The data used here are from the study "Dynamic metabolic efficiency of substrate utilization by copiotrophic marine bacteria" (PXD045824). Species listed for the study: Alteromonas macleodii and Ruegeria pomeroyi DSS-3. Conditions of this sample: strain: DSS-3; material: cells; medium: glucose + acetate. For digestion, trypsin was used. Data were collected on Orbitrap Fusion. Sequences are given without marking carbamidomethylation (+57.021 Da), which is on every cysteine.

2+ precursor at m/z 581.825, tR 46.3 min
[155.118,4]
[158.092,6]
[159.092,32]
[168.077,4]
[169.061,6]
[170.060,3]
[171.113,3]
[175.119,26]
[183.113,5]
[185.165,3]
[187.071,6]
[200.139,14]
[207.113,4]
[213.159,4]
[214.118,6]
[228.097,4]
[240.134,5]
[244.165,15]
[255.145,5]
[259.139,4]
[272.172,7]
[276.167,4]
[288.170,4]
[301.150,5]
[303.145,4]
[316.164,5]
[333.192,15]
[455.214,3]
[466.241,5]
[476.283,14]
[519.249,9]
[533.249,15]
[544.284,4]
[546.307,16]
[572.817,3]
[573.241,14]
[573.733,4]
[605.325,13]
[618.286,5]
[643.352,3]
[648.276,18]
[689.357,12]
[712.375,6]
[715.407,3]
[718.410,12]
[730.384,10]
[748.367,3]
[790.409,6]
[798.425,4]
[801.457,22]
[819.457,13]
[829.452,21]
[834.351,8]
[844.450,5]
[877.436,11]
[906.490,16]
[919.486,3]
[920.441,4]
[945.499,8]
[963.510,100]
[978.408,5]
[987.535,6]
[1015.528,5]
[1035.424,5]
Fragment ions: [(158.092, "y1-17"), (175.119, "y1"), (183.113, "b2-17"), (200.139, "b2"), (214.118, "b5-18^2"), (240.134, "b3-17"), (259.139, "y2-17"), (276.167, "y2"), (476.283, "y4"), (546.307, "y10^2"), (572.817, "parent-18^2"), (605.325, "y5"), (718.410, "y6"), (819.457, "y7"), (906.490, "y8"), (945.499, "y9-18"), (963.510, "y9")]
Possible peptides:
  AKGSTLESLTR (very high)
PTMs: none | Formula: C48H87N15O18 | Calculated mass: 1161.6354 Da | Protein: 3-methylmercaptopropionyl-CoA ligase (dmdB, Q5LRT0) | Protein's organism: Ruegeria pomeroyi | Neutral mass: 1161.635 Da
Likely interfering peptide: EGVSTGISAADR, 2+, precursor 581.79. Ions: b2 187.071, y5 519.249, y7 689.357, y8 790.409, y9 877.436